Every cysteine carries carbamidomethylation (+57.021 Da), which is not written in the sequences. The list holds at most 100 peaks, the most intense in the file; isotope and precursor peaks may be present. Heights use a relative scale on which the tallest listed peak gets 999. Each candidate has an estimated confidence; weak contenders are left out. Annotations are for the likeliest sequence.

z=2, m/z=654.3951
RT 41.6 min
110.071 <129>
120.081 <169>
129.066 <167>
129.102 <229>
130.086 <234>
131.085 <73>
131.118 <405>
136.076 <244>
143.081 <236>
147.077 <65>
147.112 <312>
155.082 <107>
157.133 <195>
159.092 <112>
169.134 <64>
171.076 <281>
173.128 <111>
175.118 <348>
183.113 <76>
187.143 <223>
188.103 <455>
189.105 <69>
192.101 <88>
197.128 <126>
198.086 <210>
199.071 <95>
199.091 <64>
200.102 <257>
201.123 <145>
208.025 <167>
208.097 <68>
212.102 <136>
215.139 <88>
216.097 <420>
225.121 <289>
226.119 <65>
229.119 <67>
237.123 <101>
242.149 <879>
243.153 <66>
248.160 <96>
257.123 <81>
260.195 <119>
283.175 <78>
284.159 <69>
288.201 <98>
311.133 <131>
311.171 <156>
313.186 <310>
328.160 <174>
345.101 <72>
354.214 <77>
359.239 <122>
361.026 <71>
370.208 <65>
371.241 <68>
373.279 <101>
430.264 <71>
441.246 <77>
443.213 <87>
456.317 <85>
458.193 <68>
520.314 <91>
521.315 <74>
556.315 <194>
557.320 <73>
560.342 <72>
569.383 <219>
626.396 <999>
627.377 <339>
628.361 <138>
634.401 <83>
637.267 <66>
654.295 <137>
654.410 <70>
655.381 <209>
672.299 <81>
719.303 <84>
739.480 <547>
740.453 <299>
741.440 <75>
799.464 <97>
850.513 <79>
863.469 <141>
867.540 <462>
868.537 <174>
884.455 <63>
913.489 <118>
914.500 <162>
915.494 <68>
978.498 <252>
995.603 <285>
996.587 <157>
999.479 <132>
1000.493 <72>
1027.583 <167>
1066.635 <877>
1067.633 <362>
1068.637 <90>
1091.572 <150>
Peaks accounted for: 175.118: y1 +R, 288.201: y2 +L, 359.239: y3 +A, 626.396: y6 +GPI, 739.480: y7 +I, 867.540: y8 +Q, 995.603: y9 +Q, 1066.635: y10 +A, 242.149: b2 +LQ, 313.186: b3 +A, 441.246: b4 +Q, 850.513: y8-NH3, 225.121: b2-NH3, 328.160: internal QAQ, 370.208: internal QQI, 243.153: b2 iso1, 868.537: y8 iso1, 1067.633: y10 iso1, 1068.637: y10 iso2
Likeliest peptide: LQAQQIGPIALR, probability 99%
Modifications: none
Calculated mass: 1306.7721 Da
Explained intensity: 36%

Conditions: The enzyme used for digestion was trypsin. Acquisition: HCD on Q Exactive.